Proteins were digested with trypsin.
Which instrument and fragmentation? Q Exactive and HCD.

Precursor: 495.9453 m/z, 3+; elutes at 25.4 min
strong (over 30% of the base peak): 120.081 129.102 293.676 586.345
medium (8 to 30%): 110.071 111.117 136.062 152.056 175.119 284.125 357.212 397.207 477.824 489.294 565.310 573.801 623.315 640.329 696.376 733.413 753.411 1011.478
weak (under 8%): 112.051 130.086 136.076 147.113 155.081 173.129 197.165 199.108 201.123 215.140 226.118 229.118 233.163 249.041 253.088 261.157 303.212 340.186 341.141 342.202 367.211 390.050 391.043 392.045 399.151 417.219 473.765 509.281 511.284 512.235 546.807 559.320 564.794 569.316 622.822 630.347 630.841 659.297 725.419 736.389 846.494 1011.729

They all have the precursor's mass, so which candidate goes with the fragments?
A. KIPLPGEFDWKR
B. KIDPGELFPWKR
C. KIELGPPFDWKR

The peptide is KIDPGELFPWKR (B). b and y ion matches: 4 for A, 14 for B and 4 for C.

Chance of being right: 99%
What each peak is:
* 120.081 = imm F
* 155.081 = int. PG
* 175.119 = y1
* 201.123 = int. ID-CO
* 229.118 = int. ID
* 233.163 = int. LF-CO
* 261.157 = int. LF
* 284.125 = int. PGE
* 293.676 = y4²⁺
* 303.212 = y2
* 340.186 = b3-NH3
* 357.212 = b3
* 367.211 = y5²⁺
* 397.207 = int. PGEL
* 399.151 = int. DPGE
* 489.294 = y3
* 511.284 = b5
* 565.310 = y9²⁺
* 569.316 = y4-NH3
* 586.345 = y4
* 622.822 = y10²⁺
* 640.329 = b6
* 725.419 = a7
* 733.413 = y5
* 736.389 = b7-NH3
* 753.411 = b7
* 846.494 = y6